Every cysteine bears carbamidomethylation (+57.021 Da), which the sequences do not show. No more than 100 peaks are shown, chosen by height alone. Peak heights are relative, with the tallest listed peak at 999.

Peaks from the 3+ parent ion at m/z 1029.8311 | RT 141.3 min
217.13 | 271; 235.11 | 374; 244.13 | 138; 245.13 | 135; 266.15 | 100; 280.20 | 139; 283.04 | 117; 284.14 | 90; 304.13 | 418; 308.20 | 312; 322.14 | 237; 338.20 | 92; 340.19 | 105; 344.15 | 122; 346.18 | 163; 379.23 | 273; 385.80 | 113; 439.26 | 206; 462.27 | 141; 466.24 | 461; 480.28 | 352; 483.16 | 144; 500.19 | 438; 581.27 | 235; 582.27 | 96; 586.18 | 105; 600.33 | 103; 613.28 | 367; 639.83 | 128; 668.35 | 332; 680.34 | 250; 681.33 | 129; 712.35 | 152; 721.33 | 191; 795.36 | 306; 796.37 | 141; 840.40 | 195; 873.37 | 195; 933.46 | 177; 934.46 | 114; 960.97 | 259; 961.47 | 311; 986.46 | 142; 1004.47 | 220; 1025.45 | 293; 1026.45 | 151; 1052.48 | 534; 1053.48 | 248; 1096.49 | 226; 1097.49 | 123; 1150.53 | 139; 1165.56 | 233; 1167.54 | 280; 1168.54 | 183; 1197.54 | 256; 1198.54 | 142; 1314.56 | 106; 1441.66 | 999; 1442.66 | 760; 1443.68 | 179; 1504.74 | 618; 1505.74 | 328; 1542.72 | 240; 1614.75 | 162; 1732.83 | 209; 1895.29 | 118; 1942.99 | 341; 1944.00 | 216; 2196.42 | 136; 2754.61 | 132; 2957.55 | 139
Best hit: TAAAGM[Oxidation]DLSGIYPPIATPFTATEDVDYQR
Match confidence: probable, 90%
Also possible: none
Share of listed intensity explained: 48%
Cleavages seen: 12 of 28
Organism: Sparus aurata
Precursor neutral mass: 3086.471 Da
Order not shown by the fragments: T1-A3, A4-I11, P13-A16, P18-F19, T22-E23, Y27-R29
Matched peaks: b3 at 244.13; internal PPI at 308.20; internal EDV at 344.15; internal TPF at 346.18; internal PPIA at 379.23; y3 at 466.24; internal PPIAT at 480.28; y4 at 581.27; y4+i at 582.27; y5 at 680.34; y5+i at 681.33; y12(2+) at 721.33; y6 at 795.36; y6+i at 796.37; b10-H2O at 873.37; y17(2+) at 960.97; y17(2+)+i at 961.47; b11-H2O at 986.46; b11 at 1004.47; y8 at 1025.45; y8+i at 1026.45; y9 at 1096.49; y9+i at 1097.49; b12 at 1167.54; b12+i at 1168.54; y10 at 1197.54; y10+i at 1198.54; y12 at 1441.66; y12+i at 1442.66; y13 at 1542.72

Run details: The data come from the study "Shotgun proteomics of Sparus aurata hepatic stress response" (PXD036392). Sample: Sparus aurata. Digestion: trypsin. Acquired on Q Exactive.